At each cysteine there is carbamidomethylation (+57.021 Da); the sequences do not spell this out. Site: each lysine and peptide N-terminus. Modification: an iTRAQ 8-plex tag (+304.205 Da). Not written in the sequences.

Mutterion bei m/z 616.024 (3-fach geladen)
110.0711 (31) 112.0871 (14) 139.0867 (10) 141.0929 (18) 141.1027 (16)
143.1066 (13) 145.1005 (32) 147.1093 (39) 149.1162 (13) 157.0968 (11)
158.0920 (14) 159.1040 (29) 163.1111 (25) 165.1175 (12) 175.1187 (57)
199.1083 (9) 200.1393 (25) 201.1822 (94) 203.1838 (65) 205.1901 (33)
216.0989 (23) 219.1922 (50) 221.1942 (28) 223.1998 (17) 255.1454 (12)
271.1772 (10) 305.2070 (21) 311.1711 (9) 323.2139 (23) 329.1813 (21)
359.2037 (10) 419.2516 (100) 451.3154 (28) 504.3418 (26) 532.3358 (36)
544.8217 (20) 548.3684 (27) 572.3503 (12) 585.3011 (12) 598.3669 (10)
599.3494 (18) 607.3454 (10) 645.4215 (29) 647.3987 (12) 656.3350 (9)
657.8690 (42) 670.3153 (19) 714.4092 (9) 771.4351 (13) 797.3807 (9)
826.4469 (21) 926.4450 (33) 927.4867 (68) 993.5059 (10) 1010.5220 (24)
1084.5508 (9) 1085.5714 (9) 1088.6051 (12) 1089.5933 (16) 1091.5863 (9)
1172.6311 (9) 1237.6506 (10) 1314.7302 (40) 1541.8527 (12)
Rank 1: NLPEGTERPPK (near certain, 99%)
Modifications: only the fixed ones
Elemental formula: C67[13C]14H136N22[15N]2O24
Monoisotopic mass: 1845.0570 Da
Explained intensity: 27%
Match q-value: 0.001
Order not fixed by the main ion series: P3-E4, G5-R8
Peak identities: 112.0871 is immonium R-NH3, 323.2139 is y3++, 419.2516 is b1+, 451.3154 is y1+, 504.3418 is a2+, 532.3358 is b2+, 544.8217 is y7++, 548.3684 is y2+, 645.4215 is y3+, 657.8690 is y9++, 670.3153 is int(PEGTER), 714.4092 is y10++, 1314.7302 is y9+
Further peaks fit a co-eluting peptide: TGLAPESPR (2+), giving 175.1187 is y1+, 359.2037 is y3+, 585.3011 is y5+, 647.3987 is b4+, 656.3350 is y6+

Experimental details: The biological source of the sample is Capra hircus. The digesting enzyme was trypsin. What were the spectra measured on? Q Exactive HF.